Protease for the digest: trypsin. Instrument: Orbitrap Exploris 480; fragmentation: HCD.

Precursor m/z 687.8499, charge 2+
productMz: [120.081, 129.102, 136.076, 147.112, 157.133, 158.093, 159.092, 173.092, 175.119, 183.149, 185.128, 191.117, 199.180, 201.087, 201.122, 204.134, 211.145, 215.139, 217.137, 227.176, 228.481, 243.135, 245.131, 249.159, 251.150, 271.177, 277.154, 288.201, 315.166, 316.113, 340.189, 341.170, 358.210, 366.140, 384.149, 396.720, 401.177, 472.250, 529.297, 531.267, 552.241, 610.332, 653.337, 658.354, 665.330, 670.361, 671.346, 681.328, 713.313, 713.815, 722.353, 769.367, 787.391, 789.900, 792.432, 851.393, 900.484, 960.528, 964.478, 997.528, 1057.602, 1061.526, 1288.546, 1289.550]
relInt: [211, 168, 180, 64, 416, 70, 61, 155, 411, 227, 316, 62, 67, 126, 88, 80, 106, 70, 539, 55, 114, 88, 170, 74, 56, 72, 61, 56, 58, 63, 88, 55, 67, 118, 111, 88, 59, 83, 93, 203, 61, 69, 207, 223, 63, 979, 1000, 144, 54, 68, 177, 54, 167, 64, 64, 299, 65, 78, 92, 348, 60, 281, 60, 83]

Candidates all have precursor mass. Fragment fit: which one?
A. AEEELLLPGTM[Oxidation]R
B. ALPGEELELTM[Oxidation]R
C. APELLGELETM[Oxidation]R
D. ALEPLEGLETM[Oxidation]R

D.

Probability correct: 0.99
Matched peaks: 157.13 [a2+]; 158.09 [y1-NH3+]; 175.12 [y1+]; 185.13 [b2+]; 340.19 [internal-LEP]; 531.27 [y9++]; 552.24 [y4+]; 658.35 [y6-CH4SO+]; 665.33 [y5+]; 722.35 [y6+]; 787.39 [y7-CH4SO+]; 851.39 [y7+]; 900.48 [y8-CH4SO+]; 964.48 [y8+]; 997.53 [y9-CH4SO+]; 1061.53 [y9+]